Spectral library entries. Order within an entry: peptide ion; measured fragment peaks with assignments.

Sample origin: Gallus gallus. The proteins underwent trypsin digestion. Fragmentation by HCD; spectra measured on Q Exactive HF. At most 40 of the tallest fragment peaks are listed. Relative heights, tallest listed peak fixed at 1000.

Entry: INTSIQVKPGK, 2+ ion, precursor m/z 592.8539
120.081: 199
129.102: 1000 = y1-18
130.086: 297 = y1-17
136.076: 570
143.118: 201
147.113: 529 = y1
157.133: 574
173.128: 300 = internal-SI-28
175.119: 380
183.113: 381 = internal-SI-18
185.128: 499
200.139: 213 = a2
201.123: 200 = internal-SI
204.134: 288 = y2
211.108: 247 = b2-17
216.098: 290 = internal-NT
228.135: 873 = b2
228.171: 153 = internal-VK
235.145: 145
242.150: 185 = internal-IQ
244.093: 230
301.187: 944 = y3
315.130: 221
329.182: 385 = b3
380.194: 136
389.214: 189
398.204: 186 = b4-18
429.283: 400 = y4
502.300: 138
528.352: 179 = y5
529.290: 146
639.386: 177 = y6-17
656.410: 278 = y6
670.389: 493
757.423: 179
769.496: 274 = y7
856.531: 302 = y8
957.576: 356 = y9
1013.471: 143
1071.610: 150 = y10
Estimated confidence: near certain

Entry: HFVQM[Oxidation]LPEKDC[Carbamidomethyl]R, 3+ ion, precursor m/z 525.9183
120.081: 110 = Imm-F
129.102: 1000
130.086: 535
131.081: 180
133.043: 56 = Imm-C(cam)
136.076: 700
147.113: 732
157.097: 70
159.077: 117
175.119: 105 = y1
202.082: 150
257.140: 213 = a2
285.135: 200 = b2
310.176: 154
335.150: 249 = y2
359.193: 106
381.214: 107
455.190: 72
498.232: 178
508.214: 65
512.262: 155 = b4
578.273: 71 = y4
595.301: 53 = b5-64
617.337: 53
618.341: 54
659.295: 74 = b5
670.352: 428
707.312: 64 = y5
741.390: 437
749.394: 61
750.386: 110
766.302: 61
804.368: 366 = y6
808.419: 54
876.459: 256
892.456: 66
894.469: 58
904.459: 294
913.372: 105
922.475: 66
Estimated confidence: near certain